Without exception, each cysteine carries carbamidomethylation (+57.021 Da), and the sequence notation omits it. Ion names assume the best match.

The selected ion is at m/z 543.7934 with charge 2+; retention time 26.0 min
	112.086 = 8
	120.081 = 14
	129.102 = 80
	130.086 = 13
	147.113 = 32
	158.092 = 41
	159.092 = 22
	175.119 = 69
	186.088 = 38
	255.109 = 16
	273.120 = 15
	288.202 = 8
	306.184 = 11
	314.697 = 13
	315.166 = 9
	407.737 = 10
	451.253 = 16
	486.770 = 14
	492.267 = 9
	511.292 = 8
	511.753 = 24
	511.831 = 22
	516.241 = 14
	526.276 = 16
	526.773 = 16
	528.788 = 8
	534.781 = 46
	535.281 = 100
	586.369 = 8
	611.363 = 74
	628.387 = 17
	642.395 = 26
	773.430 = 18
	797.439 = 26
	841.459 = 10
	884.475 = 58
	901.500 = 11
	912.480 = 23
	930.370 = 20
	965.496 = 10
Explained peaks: 175.12 y1 +R, 288.20 y2 +L, 628.39 y5 +PRS, 314.70 y5²⁺, 407.74 y6²⁺ +W, 901.50 y7 +S, 451.25 y7²⁺, 486.77 y8²⁺ +A, 186.09 b2 +NA, 273.12 b3 +S, 611.36 y5-NH3, 306.18 y5-NH3²⁺, 797.44 y6-NH3, 884.48 y7-NH3, 255.11 b3-H2O, 158.09 a2, 534.78 prec-H2O²⁺, 535.28 prec-NH3²⁺, 112.09 immonium R-NH3, 159.09 immonium W
Candidate sequences: {"NASWPRSLR": "secure"}
Elemental formula: C47H75N17O13; Calculated monoisotopic mass: 1085.5730 Da; Precursor error: -0.7 ppm; Explained intensity: 62%; Bond coverage: 6 of 8; Observed mass: 1085.572 Da; Residues whose order the peaks leave open: P5-S7

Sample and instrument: The sample: run type: standard. The technique used to fragment the peptides was HCD. Source: synthetic peptides.